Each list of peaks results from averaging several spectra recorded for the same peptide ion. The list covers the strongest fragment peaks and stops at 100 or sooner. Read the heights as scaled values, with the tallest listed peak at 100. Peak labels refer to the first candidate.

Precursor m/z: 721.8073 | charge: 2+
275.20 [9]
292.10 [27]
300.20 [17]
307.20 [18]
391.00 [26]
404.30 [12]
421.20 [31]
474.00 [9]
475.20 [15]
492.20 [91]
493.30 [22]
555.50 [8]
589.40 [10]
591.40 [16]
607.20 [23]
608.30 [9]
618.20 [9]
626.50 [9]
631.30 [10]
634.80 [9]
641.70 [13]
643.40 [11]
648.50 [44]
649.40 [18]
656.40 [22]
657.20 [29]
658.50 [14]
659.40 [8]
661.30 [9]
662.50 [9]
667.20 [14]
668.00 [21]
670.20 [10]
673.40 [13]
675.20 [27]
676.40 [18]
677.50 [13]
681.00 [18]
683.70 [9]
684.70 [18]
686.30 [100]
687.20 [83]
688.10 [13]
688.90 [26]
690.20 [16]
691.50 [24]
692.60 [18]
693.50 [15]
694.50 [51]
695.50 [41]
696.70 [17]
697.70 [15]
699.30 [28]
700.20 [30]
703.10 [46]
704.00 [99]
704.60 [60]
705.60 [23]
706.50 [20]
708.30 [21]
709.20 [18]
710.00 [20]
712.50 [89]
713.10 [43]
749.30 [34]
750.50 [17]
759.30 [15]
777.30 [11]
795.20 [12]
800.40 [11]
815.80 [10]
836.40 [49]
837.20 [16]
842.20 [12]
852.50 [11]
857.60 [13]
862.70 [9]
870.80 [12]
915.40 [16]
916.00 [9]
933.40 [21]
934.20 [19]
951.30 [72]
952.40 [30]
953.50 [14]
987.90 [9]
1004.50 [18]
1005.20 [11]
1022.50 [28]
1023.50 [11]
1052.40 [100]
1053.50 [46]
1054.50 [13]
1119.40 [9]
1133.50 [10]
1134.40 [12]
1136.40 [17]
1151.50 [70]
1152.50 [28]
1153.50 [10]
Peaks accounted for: y2 at 307.20 | y3 at 421.20 | y5 at 591.40 | y6 at 648.50 | y7 at 749.30 | y8 at 836.40 | y10 at 1052.40 | y11 at 1151.50 | b2 at 292.10 | b3 at 391.00 | b5 at 607.20 | b7 at 795.20 | b10 at 1022.50 | b11 at 1136.40 | b7-H2O at 777.30 | b10-H2O at 1004.50 | b11-NH3 at 1119.40 | y4 or b4 at 492.20 | b9-H2O or y9-H2O at 933.40 | y9 or b9 at 951.30 | prec-H2O(2+) at 712.50 | b5 13C at 608.30 | y6 13C at 649.40 | b10 13C at 1023.50 | y10 13C at 1053.50 | y11 13C at 1152.50
Possible peptides:
#1 MC[+57.0215]VTDSTGVANC[+57.0215]K [99%]
Modified residues: carbamidomethylation on C2 and carbamidomethylation on C12; Molecular formula: C55H95N17O22S3; Calculated monoisotopic mass: 1441.6000 Da; Share of listed intensity explained: 38%; Order taken from the database: M1-C2, T4-D5, V9-A10, C12-K13

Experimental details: The sample was taken from Rattus norvegicus. Peptides were fragmented with CID. Fragment m/z values are accurate only to about 0.5.